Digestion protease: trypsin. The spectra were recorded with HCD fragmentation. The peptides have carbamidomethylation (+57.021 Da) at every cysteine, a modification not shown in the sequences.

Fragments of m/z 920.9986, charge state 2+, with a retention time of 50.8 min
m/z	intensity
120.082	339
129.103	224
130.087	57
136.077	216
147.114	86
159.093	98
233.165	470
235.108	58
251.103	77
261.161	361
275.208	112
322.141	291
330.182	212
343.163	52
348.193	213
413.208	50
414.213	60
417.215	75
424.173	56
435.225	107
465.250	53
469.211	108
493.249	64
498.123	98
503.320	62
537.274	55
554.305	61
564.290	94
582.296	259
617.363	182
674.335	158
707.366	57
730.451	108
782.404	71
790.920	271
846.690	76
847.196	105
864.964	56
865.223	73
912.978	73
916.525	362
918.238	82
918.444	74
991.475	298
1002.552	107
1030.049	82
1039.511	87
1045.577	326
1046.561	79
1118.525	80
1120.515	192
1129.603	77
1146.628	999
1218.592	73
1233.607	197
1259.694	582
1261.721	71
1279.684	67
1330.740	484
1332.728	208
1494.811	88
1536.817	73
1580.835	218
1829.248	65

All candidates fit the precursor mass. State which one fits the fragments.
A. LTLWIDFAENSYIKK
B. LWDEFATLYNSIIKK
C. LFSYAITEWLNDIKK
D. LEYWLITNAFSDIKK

LFSYAITEWLNDIKK, candidate C. b and y ions with a match: 2 for A, 2 for B, 15 for C and 3 for D.

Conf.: secure, 99%
Peak labels:
ion	m/z
y9	1146.628
y10	1259.694
y11	1330.740
a2	233.165
y7	916.525
b2	261.161
imm. F	120.082
y8	1045.577
internal SYA	322.141
y13++	790.920
b5	582.296
y1-H2O	129.103
y13	1580.835
imm. Y	136.077
b3	348.193
b3-H2O	330.182
y5	617.363
y2	275.208
internal FSYA	469.211
y6	730.451
internal SYAI	435.225
imm. W	159.093
b5-H2O	564.290
y1	147.114
y9-NH3	1129.603
internal SY	251.103
y13-NH3++	782.404
b4-H2O	493.249
y4	503.320
internal WLN	414.213
internal FS	235.108
y1-NH3	130.087
internal LND	343.163